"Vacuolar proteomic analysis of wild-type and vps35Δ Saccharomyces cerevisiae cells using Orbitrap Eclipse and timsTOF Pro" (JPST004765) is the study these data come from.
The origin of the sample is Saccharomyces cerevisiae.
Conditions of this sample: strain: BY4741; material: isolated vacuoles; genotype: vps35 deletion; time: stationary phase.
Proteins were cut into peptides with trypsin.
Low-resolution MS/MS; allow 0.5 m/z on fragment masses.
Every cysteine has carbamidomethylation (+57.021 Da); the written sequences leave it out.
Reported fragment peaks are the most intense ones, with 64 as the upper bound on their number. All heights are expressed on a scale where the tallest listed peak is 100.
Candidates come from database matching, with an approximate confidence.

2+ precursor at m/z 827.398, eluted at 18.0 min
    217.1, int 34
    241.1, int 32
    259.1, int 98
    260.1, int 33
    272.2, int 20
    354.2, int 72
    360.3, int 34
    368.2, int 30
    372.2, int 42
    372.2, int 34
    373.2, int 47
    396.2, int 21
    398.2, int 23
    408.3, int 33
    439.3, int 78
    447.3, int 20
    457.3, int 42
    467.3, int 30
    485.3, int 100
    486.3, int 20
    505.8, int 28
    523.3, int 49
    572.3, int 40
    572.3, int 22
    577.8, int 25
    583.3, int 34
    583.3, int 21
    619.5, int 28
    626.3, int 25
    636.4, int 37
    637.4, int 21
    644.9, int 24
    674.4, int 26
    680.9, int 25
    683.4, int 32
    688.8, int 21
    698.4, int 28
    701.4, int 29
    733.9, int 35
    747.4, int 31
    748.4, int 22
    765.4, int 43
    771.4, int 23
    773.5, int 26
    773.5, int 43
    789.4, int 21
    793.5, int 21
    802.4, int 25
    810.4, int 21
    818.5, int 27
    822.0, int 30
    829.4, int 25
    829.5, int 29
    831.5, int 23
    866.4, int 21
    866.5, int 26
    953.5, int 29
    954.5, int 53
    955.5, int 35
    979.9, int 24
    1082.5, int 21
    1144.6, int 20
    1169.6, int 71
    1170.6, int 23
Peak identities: 408.3 y3 | 523.3 y4 | 636.4 y5 | 765.4 y6 | 866.5 y7 | 953.5 y8 | 1082.5 y9 | 1169.6 y10 | 698.4 y12 2+ | 259.1 b2 | 372.2 b3 | 485.3 b4 | 572.3 b5 | 701.4 b6 | 241.1 b2-H2O | 354.2 b3-H2O | 467.3 b4-H2O | 683.4 b6-H2O | 457.3 a4 | 818.5 parent-H2O 2+ | 486.3 b4 M+1 | 1170.6 y10 M+1
Top hit: EELLSESTELDNFK 99%
Mods: none | Elemental formula: C71H112N16O29 | Calculated mass: 1652.7781 Da | Matched intensity: 43% | Cleavages seen: 10 of 13 | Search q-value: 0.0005 | From protein: Vacuolar transporter chaperone complex subunit 2 (VTC2, P43585) | Location: 105-118 | Observed mass: 1652.781 Da